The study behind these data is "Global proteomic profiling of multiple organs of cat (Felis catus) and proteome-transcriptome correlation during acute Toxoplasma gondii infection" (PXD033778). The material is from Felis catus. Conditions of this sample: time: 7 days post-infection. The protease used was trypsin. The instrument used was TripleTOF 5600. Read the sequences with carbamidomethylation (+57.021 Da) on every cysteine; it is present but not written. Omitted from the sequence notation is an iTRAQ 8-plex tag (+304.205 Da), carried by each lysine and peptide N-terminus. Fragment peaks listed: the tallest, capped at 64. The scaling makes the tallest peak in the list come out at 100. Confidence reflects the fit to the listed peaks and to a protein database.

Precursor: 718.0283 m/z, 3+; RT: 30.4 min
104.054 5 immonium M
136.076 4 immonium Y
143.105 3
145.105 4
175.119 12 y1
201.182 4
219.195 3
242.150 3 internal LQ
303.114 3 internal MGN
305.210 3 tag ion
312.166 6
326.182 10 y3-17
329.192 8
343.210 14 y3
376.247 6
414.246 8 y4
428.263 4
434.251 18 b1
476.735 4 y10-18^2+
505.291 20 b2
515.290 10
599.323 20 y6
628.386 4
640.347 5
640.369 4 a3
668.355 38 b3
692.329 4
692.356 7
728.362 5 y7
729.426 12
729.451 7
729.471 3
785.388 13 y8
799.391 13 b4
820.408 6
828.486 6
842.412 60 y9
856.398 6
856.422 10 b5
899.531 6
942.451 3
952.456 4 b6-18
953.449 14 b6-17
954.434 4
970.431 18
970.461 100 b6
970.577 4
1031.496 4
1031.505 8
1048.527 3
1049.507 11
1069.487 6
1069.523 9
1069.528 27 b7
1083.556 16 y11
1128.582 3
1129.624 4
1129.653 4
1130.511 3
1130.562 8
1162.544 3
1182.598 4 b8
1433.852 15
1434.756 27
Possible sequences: {"EAYMGNVLQGGEGQAPAR": "99%"}
PTMs: only the fixed ones; Calculated mass: 2151.0686 Da; Mass error: -2.5 ppm; Cleavages seen: 15 of 17; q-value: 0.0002; Source protein: Acetyl-CoA acetyltransferase, mitochondrial (ACAT1, A0ABI7XE45); Species: Felis catus; Neutral mass: 2151.063 Da; Residues the ladder does not order: G13-Q14, P16-A17